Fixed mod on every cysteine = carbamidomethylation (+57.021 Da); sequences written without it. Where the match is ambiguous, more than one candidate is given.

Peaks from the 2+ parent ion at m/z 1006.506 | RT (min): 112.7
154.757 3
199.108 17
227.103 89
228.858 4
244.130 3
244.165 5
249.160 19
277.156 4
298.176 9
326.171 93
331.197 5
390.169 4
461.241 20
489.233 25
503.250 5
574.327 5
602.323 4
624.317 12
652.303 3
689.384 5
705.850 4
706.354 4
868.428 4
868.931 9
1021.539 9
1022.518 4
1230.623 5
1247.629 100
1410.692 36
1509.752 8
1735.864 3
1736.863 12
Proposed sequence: YLPEVYPEGFQGTSLSPK
Probability: 90%
Next best: nothing close
Modifications: none
Calculated mass: 2010.9939 Da
Share of listed intensity explained: 88%
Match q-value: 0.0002
Ion assignments:
m/z 1247.629: y12
m/z 326.171: internal PEV
m/z 227.103: internal PE
m/z 1410.692: y13
m/z 489.233: internal PEVY
m/z 249.160: a2
m/z 199.108: internal PE-CO
m/z 624.317: y12++
m/z 1021.539: y10
m/z 298.176: internal LSP
m/z 1509.752: y14
m/z 244.165: y2
m/z 331.197: y3
m/z 689.384: y7
m/z 503.250: b4
m/z 574.327: a5
m/z 277.156: b2
m/z 706.354: y13++ 13C
m/z 868.428: y16++
m/z 390.169: internal YPE
m/z 602.323: b5
m/z 705.850: y13++
m/z 1735.864: y16

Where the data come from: Species: Caenorhabditis elegans. The peptides result from digestion with trypsin. The fragmentation method was HCD, and the measurements were made on Q Exactive HF.